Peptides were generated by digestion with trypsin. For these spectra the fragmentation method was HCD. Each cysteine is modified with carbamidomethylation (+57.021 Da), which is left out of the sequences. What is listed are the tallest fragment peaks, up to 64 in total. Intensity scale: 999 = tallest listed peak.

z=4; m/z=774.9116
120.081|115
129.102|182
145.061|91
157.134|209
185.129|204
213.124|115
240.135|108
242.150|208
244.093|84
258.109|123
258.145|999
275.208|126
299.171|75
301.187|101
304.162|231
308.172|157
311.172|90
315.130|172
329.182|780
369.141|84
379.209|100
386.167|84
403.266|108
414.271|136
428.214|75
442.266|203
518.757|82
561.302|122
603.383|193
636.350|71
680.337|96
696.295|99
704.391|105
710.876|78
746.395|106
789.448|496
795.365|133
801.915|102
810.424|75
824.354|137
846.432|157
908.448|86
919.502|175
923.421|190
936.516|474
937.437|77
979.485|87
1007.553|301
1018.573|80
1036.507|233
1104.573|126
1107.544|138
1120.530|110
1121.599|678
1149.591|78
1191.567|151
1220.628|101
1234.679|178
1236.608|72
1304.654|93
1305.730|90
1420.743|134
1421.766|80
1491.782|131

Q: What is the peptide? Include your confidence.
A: SGLAIVSQHDLDQLQADAINAFGESLQKK
Confidence: 90%

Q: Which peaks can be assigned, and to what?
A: F immonium 120.081, y1-H2O 129.102, b2 145.061, internal-LA-CO 157.134, internal-LA 185.129, b3-H2O 240.135, internal-QL 242.150, internal-DQ 244.093, internal-ADA 258.109, b3 258.145, y2 275.208, internal-AIN 299.171, a4 301.187, b4-H2O 311.172, internal-QAD 315.130, b4 329.182, internal-QADA 386.167, y3 403.266, a5 414.271, internal-LQAD 428.214, b5 442.266, b11(2+) 561.302, y5 603.383, y13(2+) 710.876, y14(2+) 746.395, y7 789.448, y15-NH3(2+) 801.915, y15(2+) 810.424, y8 936.516, y9 1007.553, b11-NH3 1104.573, b11 1121.599, y11 1234.679, y13 1420.743, y14 1491.782

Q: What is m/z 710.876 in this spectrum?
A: The m/z 710.876 peak is y13(2+), meaning the last 13 residues (DAINAFGESLQKK), charge 2+.

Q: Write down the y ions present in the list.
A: y2, y3, y5, y7, y8, y9, y11, y13, y14 and y15.

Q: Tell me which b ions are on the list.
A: b2, b3, b4, b5 and b11.

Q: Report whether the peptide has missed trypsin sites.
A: n = 1; after K28.